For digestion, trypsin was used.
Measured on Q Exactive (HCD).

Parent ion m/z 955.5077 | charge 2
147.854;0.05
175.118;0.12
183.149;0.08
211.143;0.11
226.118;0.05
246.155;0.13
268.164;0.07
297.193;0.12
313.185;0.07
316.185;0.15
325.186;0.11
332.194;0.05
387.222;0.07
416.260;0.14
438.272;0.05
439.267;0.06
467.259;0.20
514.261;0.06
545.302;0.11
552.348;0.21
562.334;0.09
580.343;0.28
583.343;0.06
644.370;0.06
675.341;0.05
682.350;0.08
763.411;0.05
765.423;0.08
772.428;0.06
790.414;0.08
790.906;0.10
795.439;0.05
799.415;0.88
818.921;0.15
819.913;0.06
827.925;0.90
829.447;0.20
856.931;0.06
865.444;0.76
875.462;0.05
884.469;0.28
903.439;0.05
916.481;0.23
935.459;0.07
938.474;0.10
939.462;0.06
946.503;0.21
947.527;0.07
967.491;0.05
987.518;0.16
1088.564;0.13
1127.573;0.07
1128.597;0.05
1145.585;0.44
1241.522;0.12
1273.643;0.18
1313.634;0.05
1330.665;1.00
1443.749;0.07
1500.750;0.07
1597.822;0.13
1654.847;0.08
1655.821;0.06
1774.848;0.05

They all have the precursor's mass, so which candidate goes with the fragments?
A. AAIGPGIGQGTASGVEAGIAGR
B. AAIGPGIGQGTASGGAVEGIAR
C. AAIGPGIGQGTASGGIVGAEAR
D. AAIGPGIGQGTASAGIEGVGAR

Which one? B, AAIGPGIGQGTASGGAVEGIAR. Matched ions (b and y): 21 for A, 23 for B, 21 for C and 20 for D.

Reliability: 99%
Peaks accounted for: 175.118 (y1+), 246.155 (y2+), 416.260 (y4+), 545.302 (y5+), 644.370 (y6+), 772.428 (y8+), 829.447 (y9+), 916.481 (y10+), 987.518 (y11+), 1088.564 (y12+), 1145.585 (y13+), 1273.643 (y14+), 1330.665 (y15+), 1443.749 (y16+), 1597.822 (y18+), 799.415 (y18++), 1654.847 (y19+), 827.925 (y19++), 884.469 (y20++), 313.185 (b4+), 467.259 (b6+), 580.343 (b7+), 765.423 (b9+), 1127.573 (y13-H2O+), 1313.634 (y15-NH3+), 790.414 (y18-H2O++), 790.906 (y18-NH3++), 818.921 (y19-H2O++), 875.462 (y20-H2O++), 562.334 (b7-H2O+), 439.267 (a6+), 552.348 (a7+), 946.503 (prec-H2O++), 268.164 (int(IGP)), 325.186 (int(IGPG))